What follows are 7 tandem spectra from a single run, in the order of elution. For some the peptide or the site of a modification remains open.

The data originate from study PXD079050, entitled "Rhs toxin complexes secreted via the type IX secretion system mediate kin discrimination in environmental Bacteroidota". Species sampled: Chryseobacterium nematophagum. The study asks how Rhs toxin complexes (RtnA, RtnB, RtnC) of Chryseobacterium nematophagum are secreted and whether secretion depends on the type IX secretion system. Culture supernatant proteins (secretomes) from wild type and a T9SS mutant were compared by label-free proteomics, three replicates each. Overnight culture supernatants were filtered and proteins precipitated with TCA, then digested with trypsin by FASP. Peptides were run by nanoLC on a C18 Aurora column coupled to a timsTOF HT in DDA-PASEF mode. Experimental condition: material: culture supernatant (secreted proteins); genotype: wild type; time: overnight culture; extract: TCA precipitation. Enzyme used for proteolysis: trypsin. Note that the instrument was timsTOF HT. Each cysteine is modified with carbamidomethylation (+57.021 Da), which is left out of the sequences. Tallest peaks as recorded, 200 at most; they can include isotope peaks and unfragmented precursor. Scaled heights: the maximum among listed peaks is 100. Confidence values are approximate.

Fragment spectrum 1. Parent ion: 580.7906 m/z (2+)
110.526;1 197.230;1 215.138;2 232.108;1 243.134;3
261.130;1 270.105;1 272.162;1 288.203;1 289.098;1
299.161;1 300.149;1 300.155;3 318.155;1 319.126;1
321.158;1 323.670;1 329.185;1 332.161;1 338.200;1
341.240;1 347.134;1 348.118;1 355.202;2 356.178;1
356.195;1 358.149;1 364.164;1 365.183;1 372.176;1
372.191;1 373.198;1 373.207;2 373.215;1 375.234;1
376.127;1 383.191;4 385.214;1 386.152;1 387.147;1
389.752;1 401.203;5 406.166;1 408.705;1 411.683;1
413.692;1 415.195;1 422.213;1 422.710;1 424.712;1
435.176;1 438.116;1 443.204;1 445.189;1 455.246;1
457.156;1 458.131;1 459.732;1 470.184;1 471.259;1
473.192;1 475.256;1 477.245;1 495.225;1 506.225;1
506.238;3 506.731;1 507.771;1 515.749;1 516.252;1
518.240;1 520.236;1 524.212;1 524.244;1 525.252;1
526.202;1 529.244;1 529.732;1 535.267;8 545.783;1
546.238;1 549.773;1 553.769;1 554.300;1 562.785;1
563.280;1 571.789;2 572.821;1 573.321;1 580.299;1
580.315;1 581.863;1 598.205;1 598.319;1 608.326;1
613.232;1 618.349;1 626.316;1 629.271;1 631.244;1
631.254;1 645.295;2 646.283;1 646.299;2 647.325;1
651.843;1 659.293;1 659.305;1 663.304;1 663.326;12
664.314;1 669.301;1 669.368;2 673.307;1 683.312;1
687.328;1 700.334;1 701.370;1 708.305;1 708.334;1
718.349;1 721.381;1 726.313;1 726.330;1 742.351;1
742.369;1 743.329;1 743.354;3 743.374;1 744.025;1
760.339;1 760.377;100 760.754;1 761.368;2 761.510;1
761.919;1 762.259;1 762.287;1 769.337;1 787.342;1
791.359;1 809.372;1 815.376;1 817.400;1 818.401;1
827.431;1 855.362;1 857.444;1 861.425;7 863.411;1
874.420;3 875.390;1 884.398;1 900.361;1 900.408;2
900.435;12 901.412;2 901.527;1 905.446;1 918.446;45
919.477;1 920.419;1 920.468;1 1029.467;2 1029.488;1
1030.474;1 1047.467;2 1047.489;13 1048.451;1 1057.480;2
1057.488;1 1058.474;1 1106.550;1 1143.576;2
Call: no reliable match

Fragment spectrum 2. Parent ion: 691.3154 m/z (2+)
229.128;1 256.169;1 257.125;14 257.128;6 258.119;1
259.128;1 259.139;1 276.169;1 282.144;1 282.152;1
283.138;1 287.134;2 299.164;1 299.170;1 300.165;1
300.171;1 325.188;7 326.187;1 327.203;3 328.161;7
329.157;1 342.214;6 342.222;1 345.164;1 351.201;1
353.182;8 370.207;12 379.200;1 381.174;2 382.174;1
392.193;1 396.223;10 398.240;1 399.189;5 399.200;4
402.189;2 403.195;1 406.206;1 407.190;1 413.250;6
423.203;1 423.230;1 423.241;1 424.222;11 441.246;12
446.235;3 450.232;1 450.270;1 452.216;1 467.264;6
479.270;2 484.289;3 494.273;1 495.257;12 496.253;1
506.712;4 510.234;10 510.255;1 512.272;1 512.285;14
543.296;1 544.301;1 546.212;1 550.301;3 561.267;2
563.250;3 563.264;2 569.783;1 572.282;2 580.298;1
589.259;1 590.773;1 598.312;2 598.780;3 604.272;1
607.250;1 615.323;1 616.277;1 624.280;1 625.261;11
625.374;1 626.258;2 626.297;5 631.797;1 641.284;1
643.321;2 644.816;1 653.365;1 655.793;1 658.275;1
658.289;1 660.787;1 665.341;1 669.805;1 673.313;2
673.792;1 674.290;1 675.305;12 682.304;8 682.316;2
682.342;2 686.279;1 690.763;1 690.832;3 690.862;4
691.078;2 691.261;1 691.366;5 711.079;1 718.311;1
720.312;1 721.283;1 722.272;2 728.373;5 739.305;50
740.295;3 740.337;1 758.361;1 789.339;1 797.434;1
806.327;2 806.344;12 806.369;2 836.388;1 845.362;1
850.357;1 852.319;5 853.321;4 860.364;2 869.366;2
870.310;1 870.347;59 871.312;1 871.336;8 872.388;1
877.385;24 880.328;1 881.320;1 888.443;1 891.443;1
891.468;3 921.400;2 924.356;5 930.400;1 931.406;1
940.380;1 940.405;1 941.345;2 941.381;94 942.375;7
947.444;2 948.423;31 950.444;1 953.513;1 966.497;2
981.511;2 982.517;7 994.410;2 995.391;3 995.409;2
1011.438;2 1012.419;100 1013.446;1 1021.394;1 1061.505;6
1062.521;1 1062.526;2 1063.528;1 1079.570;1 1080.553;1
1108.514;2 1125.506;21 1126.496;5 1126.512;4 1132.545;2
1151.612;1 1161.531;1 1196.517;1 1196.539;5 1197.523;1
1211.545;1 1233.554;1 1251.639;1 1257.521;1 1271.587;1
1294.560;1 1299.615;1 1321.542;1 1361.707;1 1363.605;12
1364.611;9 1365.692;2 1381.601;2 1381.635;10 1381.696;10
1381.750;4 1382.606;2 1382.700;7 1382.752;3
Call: ANALAAMNN[Deamidated]SM[Oxidation]TR
Confidence: confident
Calculated mass: 1380.6126 Da
Precursor mass error: +2.6 ppm
Bond coverage: 11 of 12
Order taken from the database: T12-R13
Peak annotations:
* 229.128 = a3
* 257.125 = b3
* 259.139 = y2-NH3
* 276.169 = y2
* 299.170 = internal NAL
* 327.203 = internal ALAA
* 342.214 = a4
* 353.182 = b4-NH3
* 370.207 = b4
* 413.250 = a5
* 423.203 = y3
* 423.230 = b5-H2O
* 424.222 = b5-NH3
* 441.246 = b5
* 446.235 = y4-CH4SO
* 484.289 = a6
* 494.273 = b6-H2O
* 495.257 = b6-NH3
* 506.712 = y9++
* 510.234 = y4
* 512.285 = b6
* 561.267 = y5-CH4SO
* 563.250 = y10++
* 598.780 = y11++
* 607.250 = y5-H2O
* 625.261 = y5
* 626.297 = b7-NH3
* 643.321 = b7
* 655.793 = y12++
* 675.305 = y6-CH4SO
* 682.304 = p-H2O++
* 722.272 = y6-NH3
* 739.305 = y6
* 740.337 = b8-NH3
* 806.344 = y7-CH4SO
* 870.347 = y7
* 872.388 = b9
* 877.385 = y8-CH4SO
* 924.356 = y8-NH3
* 941.381 = y8
* 948.423 = y9-CH4SO
* 994.410 = y9-H2O
* 995.391 = y9-NH3
* 995.409 = y9-H2O iso1
* 1012.419 = y9
* 1061.505 = y10-CH4SO
* 1125.506 = y10
* 1126.512 = y10 iso1
* 1132.545 = y11-CH4SO
* 1196.539 = y11

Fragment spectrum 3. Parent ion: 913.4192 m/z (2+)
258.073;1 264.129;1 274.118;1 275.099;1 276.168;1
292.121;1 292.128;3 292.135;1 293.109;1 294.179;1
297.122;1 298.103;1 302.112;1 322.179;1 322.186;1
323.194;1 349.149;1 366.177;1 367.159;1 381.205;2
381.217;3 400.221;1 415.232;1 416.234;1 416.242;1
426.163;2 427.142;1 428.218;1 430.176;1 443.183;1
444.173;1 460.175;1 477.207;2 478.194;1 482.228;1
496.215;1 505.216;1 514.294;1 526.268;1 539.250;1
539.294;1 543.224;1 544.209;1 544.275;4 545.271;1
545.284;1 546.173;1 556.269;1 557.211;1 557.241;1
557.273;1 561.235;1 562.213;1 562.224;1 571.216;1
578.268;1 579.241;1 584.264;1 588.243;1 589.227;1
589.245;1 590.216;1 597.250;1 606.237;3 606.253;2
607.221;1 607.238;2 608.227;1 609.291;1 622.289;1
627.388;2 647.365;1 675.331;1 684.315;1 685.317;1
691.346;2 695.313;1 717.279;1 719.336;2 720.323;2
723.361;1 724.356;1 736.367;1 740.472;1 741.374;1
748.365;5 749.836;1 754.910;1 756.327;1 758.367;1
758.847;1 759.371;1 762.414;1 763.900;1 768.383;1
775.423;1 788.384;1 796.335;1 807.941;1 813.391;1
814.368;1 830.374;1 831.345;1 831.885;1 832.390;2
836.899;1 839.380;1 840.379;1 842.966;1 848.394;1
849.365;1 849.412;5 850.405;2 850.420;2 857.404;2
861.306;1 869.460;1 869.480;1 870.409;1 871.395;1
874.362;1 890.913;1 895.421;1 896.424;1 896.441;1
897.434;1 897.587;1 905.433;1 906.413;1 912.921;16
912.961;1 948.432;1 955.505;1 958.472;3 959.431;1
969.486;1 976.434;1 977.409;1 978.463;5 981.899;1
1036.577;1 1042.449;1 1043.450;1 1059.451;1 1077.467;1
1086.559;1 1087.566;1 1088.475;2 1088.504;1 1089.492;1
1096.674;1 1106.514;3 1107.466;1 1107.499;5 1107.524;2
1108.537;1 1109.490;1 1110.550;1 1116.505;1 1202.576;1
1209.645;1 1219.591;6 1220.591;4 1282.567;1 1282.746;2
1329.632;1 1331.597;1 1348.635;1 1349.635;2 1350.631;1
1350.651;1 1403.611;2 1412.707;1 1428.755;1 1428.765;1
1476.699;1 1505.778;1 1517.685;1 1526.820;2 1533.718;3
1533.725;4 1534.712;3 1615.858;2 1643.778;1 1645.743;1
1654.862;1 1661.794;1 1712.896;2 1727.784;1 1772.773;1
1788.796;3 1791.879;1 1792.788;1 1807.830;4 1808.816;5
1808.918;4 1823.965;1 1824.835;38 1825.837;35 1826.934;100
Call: YQGQELQETGFYSFK at M+1
Confidence: fairly confident
Calculated mass: 1823.8366 Da
Bond coverage: 13 of 14
Order taken from the database: F14-K15
Peak annotations:
* 264.129 = a2
* 274.118 = b2-H2O
* 275.099 = b2-NH3
* 276.168 = y2-H2O
* 292.128 = b2
* 294.179 = y2
* 349.149 = b3
* 381.217 = y3
* 460.175 = b4-NH3
* 477.207 = b4
* 526.268 = y4-H2O
* 544.275 = y4
* 588.243 = b5-H2O
* 589.227 = b5-NH3
* 589.245 = b5-H2O iso1
* 606.253 = b5
* 691.346 = y5
* 719.336 = b6
* 748.365 = y6
* 758.367 = y13-H2O++
* 758.847 = y13-NH3++
* 830.374 = b7-NH3
* 832.390 = y7-NH3
* 849.412 = y7
* 850.420 = y7 iso1
* 912.921 = p++
* 976.434 = b8
* 978.463 = y8
* 1077.467 = b9
* 1088.504 = y9-H2O
* 1089.492 = y9-NH3
* 1106.514 = y9
* 1107.524 = y9 iso1
* 1108.537 = y9 iso2
* 1116.505 = b10-H2O
* 1202.576 = y10-NH3
* 1219.591 = y10
* 1220.591 = y10 iso1
* 1331.597 = y11-NH3
* 1348.635 = y11
* 1349.635 = y11 iso1
* 1350.631 = y11 iso2
* 1476.699 = y12
* 1533.725 = y13
* 1643.778 = y14-H2O
* 1661.794 = y14
* 1824.835 = p
* 1825.837 = p iso1

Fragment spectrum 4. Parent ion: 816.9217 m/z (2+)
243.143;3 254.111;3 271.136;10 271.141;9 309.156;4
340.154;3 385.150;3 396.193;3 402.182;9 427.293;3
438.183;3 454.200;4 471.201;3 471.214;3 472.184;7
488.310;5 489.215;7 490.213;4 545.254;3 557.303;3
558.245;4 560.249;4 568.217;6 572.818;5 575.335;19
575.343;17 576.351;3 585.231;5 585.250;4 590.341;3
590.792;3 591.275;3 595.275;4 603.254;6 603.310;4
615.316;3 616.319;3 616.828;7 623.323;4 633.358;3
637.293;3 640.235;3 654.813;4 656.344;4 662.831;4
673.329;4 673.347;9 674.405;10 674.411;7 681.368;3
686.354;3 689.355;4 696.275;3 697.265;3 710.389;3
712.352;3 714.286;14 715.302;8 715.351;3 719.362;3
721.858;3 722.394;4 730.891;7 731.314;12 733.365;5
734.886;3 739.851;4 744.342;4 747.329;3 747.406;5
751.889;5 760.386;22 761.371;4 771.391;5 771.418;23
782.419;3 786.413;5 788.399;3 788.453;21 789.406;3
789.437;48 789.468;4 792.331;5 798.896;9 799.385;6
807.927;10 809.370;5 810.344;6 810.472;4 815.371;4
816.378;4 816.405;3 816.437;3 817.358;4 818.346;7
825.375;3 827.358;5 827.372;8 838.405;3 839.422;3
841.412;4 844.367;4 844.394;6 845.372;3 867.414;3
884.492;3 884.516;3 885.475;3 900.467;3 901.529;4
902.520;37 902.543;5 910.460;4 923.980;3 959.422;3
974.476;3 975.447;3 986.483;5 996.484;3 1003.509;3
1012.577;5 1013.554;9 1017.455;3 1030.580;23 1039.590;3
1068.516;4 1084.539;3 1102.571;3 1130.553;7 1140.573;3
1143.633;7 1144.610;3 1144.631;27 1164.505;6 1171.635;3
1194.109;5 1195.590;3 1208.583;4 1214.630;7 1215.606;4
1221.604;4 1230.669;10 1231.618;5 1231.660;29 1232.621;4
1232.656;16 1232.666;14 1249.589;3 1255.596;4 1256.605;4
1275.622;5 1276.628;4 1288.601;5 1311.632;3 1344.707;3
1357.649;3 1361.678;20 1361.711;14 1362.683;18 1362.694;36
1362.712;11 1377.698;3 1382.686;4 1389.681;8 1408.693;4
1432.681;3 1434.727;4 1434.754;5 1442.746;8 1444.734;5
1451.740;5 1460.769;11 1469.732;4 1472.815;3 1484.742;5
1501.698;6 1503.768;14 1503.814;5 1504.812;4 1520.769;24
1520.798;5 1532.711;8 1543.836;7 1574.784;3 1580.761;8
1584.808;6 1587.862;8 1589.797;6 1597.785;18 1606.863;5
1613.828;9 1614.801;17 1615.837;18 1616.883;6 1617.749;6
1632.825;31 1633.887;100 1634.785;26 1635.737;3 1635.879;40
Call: GNVMSNQIN[Deamidated]VSELVK
Confidence: confident
Calculated mass: 1631.8189 Da
Precursor mass error: +6.1 ppm
Bond coverage: 10 of 14
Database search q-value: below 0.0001
Order taken from the database: N2-V3, E12-K15
Peak annotations:
* 243.143 = a3
* 254.111 = b3-NH3
* 271.141 = b3
* 385.150 = b4-NH3
* 402.182 = b4
* 471.201 = b5-H2O
* 472.184 = b5-NH3
* 488.310 = y4
* 489.215 = b5
* 490.213 = b5 iso1
* 572.818 = y10++
* 575.343 = y5
* 576.351 = y5 iso1
* 585.250 = b6-H2O
* 603.254 = b6
* 673.347 = y12-NH3++
* 674.411 = y6
* 714.286 = b7-NH3
* 731.314 = b7
* 771.418 = y7-H2O
* 788.399 = y14++
* 789.437 = y7
* 816.405 = a8
* 827.372 = b8-NH3
* 844.394 = b8
* 884.516 = y8-H2O
* 902.520 = y8
* 959.422 = b9
* 1012.577 = y9-H2O
* 1013.554 = y9-NH3
* 1030.580 = y9
* 1144.631 = y10
* 1214.630 = y11-NH3
* 1231.660 = y11
* 1232.656 = y11 iso1
* 1232.666 = y11 iso1
* 1362.694 = y12
* 1444.734 = y13-NH3
* 1632.825 = p

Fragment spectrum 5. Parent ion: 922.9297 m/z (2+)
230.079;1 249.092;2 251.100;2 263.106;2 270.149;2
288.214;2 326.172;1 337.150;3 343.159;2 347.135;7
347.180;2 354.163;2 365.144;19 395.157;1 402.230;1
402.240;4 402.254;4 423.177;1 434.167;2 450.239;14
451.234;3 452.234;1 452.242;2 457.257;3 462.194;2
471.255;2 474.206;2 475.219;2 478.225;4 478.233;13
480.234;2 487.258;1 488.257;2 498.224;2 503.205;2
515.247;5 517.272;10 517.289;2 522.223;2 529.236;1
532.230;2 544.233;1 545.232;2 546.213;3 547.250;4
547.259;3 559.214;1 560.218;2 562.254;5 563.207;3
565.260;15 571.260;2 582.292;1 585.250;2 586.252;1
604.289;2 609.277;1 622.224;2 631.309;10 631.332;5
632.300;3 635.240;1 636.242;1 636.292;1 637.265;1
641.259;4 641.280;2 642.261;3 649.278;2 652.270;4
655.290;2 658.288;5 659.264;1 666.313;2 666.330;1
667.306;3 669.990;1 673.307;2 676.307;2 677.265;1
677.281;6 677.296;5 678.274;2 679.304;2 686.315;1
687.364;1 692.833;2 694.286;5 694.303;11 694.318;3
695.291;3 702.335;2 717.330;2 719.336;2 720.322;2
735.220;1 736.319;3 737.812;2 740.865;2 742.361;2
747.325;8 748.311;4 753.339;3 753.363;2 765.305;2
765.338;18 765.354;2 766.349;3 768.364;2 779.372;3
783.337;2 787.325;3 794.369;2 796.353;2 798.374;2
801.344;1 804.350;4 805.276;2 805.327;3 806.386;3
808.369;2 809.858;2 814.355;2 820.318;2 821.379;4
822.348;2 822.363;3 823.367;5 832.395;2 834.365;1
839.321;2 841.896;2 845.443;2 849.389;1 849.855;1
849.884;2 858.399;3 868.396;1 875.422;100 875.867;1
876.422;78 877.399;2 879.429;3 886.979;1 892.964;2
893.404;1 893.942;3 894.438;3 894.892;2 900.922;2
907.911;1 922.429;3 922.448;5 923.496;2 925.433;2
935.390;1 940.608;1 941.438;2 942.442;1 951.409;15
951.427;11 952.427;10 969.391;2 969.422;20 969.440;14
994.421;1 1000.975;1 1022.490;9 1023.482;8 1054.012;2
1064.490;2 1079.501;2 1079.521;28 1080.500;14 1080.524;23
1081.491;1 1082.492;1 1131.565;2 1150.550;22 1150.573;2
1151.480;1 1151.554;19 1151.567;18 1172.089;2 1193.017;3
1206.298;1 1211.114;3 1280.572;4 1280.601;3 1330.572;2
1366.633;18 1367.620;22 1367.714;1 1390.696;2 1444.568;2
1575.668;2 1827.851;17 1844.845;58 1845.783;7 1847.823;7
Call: YSNISEAGFPFDNNIR at M+1
Confidence: fairly confident
Calculated mass: 1842.8537 Da
Bond coverage: 10 of 15
Order taken from the database: Y1-S2, P10-F11, D12-N13, N14-R16
Peak annotations:
* 251.100 = b2
* 337.150 = a3
* 347.135 = b3-H2O
* 365.144 = b3
* 402.240 = y3
* 478.233 = b4
* 547.250 = b5-H2O
* 565.260 = b5
* 631.309 = y5
* 676.307 = b6-H2O
* 677.281 = b6-NH3
* 694.303 = b6
* 747.325 = b7-H2O
* 748.311 = b7-NH3
* 765.338 = b7
* 794.369 = a8
* 804.350 = b8-H2O
* 805.327 = b8-NH3
* 822.363 = b8
* 823.367 = b8 iso1
* 832.395 = y15-NH3++
* 858.399 = y7-NH3
* 875.422 = y7
* 876.422 = y7 iso1
* 922.429 = p++
* 941.438 = a9
* 942.442 = a9 iso1
* 951.427 = b9-H2O
* 952.427 = b9-H2O iso1
* 969.440 = b9
* 1022.490 = y8
* 1079.521 = y9
* 1080.524 = y9 iso1
* 1150.550 = y10
* 1151.554 = y10 iso1
* 1366.633 = y12

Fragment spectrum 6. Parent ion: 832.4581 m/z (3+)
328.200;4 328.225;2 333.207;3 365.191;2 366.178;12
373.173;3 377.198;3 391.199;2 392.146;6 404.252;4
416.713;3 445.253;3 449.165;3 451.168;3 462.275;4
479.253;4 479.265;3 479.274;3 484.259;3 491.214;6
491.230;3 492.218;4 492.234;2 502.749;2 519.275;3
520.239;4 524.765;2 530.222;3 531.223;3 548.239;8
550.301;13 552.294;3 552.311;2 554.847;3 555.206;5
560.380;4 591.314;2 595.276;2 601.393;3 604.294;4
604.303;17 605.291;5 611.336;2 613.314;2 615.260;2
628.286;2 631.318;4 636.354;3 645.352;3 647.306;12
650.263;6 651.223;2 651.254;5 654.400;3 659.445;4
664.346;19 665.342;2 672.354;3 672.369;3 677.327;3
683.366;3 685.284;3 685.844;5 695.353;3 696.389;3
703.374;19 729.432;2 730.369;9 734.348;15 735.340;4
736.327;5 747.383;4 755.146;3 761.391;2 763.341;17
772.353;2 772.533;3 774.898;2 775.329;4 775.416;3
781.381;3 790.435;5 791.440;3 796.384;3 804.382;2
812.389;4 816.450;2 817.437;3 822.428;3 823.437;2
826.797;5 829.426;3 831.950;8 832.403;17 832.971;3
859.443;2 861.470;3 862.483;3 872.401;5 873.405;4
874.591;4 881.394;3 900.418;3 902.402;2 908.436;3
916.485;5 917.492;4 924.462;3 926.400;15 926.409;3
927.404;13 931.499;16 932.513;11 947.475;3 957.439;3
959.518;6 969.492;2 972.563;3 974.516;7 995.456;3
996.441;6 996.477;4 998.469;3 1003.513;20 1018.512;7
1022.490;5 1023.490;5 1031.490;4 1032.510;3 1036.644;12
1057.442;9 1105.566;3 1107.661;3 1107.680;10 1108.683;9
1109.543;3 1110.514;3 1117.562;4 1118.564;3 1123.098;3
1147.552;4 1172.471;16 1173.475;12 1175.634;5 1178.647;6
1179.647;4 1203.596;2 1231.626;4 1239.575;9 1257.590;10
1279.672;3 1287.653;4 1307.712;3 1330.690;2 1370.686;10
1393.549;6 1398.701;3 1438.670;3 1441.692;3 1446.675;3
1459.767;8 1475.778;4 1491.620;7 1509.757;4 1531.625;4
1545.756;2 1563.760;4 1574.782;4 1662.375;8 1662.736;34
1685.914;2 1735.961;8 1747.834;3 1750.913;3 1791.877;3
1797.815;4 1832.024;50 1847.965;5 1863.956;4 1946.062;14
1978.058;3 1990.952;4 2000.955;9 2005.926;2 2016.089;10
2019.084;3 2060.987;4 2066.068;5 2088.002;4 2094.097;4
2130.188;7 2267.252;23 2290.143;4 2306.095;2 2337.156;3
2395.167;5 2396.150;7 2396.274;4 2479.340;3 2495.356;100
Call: VQ[Deamidated]HIANPPADGSSIAYTLVKVVSK
Confidence: fairly confident
Calculated mass: 2494.3431 Da
Precursor mass error: +3.7 ppm
Bond coverage: 13 of 23
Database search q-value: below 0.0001
Order taken from the database: P8-S12, S13-I14, Y16-T17, K20-K24
Peak annotations:
* 366.178 = b3
* 479.265 = b4
* 550.301 = b5
* 560.380 = y5
* 654.400 = y12++
* 659.445 = y6
* 664.346 = b6
* 685.844 = b14-H2O++
* 730.369 = b15++
* 761.391 = b7
* 772.533 = y7
* 1036.644 = y9
* 1107.680 = y10
* 1108.683 = y10 iso1
* 1123.098 = b22-NH3++
* 1257.590 = b13-H2O
* 1370.686 = b14-H2O
* 1832.024 = y18
* 1946.062 = y19
* 2130.188 = y21
* 2267.252 = y22
* 2396.274 = y23
* 2495.356 = p

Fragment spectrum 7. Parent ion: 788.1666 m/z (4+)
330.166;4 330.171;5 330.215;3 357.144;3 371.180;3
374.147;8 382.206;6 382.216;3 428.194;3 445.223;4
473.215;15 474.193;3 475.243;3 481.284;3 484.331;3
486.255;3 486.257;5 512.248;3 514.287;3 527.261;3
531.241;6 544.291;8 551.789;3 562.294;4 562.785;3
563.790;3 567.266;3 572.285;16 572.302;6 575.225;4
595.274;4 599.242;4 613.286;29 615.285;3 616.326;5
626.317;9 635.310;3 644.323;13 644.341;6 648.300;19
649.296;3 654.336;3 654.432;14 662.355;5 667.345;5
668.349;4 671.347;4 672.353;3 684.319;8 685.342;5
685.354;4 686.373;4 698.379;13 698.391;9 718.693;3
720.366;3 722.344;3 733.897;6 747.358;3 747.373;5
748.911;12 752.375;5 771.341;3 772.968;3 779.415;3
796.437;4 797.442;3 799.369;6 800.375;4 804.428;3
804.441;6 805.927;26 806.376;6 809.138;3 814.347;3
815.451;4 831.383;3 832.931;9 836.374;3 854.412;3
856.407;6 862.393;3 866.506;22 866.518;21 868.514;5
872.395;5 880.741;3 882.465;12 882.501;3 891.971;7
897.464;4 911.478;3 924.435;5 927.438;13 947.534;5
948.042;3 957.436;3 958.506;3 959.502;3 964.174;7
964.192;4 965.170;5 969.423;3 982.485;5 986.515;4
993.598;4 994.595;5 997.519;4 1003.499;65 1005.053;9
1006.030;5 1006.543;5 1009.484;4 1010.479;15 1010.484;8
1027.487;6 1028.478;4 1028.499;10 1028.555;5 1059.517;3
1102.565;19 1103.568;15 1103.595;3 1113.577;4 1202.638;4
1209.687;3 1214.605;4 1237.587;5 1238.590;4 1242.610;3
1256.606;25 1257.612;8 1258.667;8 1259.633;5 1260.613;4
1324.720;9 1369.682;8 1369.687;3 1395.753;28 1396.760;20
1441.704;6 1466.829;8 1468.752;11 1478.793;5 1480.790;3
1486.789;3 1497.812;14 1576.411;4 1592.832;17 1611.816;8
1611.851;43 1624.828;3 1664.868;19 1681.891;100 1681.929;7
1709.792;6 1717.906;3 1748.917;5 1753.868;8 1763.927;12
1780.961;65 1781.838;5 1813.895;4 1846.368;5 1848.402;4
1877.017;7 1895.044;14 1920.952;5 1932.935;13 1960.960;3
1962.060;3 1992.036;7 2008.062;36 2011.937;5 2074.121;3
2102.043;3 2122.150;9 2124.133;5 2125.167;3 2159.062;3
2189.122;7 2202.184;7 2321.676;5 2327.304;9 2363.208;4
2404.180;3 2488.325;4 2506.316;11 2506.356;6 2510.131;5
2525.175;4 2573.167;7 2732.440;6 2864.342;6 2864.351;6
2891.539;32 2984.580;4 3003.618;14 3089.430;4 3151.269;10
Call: VGIN[Deamidated]TSAPDATLDIVANTADNTKPDGLLVPR
Confidence: fairly confident
Calculated mass: 3148.6252 Da
Precursor mass error: +3.8 ppm
Bond coverage: 18 of 30
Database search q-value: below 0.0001
Order taken from the database: V1-T5, S6-A7, P8-D9, N21-T22, P24-D25, G26-L27, L28-R31
Peak annotations:
* 330.166 = internal IN[Deamidated]T
* 484.331 = y4
* 486.257 = b5
* 613.286 = internal PDATLD
* 616.326 = a7
* 626.317 = b7-H2O
* 644.323 = b7
* 654.432 = y6
* 698.379 = y13++
* 748.911 = y14++
* 805.927 = y15++
* 832.931 = y16-NH3++
* 856.407 = b9
* 866.506 = y8
* 882.465 = y17-NH3++
* 927.438 = b10
* 947.534 = y18++
* 948.042 = y18++ iso1
* 994.595 = y9
* 1005.053 = y19++
* 1010.479 = b11-H2O
* 1028.499 = b11
* 1103.595 = y21-NH3++
* 1209.687 = y11
* 1256.606 = b13
* 1257.612 = b13 iso1
* 1324.720 = y12
* 1369.682 = b14
* 1395.753 = y13
* 1396.760 = y13 iso1
* 1468.752 = b15
* 1478.793 = y14-H2O
* 1592.832 = y15-H2O
* 1664.868 = y16-NH3
* 1681.891 = y16
* 1763.927 = y17-NH3
* 1780.961 = y17
* 1877.017 = y18-NH3
* 1992.036 = y19-NH3
* 2122.150 = y20
* 2363.208 = b24-H2O
* 2488.325 = y24-H2O
* 2506.316 = y24